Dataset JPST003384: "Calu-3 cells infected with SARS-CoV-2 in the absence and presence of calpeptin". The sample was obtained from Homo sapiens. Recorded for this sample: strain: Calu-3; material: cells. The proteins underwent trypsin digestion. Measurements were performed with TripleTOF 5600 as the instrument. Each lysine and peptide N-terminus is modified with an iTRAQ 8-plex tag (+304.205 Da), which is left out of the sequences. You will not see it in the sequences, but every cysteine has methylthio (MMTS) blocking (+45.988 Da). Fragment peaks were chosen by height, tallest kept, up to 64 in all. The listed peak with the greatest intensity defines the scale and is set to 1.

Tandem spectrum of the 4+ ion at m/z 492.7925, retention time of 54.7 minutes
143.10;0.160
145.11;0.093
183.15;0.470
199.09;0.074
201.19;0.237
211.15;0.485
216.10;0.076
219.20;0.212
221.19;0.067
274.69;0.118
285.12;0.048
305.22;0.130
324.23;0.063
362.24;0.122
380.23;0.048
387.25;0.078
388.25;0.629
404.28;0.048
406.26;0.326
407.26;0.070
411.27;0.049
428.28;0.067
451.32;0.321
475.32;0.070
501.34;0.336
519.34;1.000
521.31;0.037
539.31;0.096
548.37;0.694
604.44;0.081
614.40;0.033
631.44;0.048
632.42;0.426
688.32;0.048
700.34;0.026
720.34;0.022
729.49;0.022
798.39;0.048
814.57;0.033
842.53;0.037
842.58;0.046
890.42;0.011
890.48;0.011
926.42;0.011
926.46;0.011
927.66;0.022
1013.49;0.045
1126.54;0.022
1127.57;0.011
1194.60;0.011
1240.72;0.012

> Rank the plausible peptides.
- TIIPLISQCTPK (prob. 0.99)

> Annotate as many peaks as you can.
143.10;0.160 none
145.11;0.093 none
183.15;0.470 none
199.09;0.074 none
201.19;0.237 none
211.15;0.485 none
216.10;0.076 none
219.20;0.212 none
221.19;0.067 none
274.69;0.118 y2 2+
285.12;0.048 none
305.22;0.130 none
324.23;0.063 int IIP
362.24;0.122 none
380.23;0.048 none
387.25;0.078 none
388.25;0.629 none
404.28;0.048 none
406.26;0.326 b1
407.26;0.070 none
411.27;0.049 none
428.28;0.067 none
451.32;0.321 y1
475.32;0.070 none
501.34;0.336 b2-H2O
519.34;1.000 b2
521.31;0.037 none
539.31;0.096 none
548.37;0.694 y2
604.44;0.081 a3
614.40;0.033 none
631.44;0.048 none
632.42;0.426 b3
688.32;0.048 none
700.34;0.026 none
720.34;0.022 none
729.49;0.022 b4
798.39;0.048 none
814.57;0.033 a5
842.53;0.037 none
842.58;0.046 b5
890.42;0.011 none
890.48;0.011 none
926.42;0.011 none
926.46;0.011 y5
927.66;0.022 none
1013.49;0.045 y6
1126.54;0.022 none
1127.57;0.011 none
1194.60;0.011 none
1240.72;0.012 none

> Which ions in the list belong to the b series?
b1, b2, b3, b4 and b5.

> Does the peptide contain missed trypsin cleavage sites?
No.

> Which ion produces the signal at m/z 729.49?
It is b4 at m/z 729.49: the first 4 residues (TIIP), charge 1+.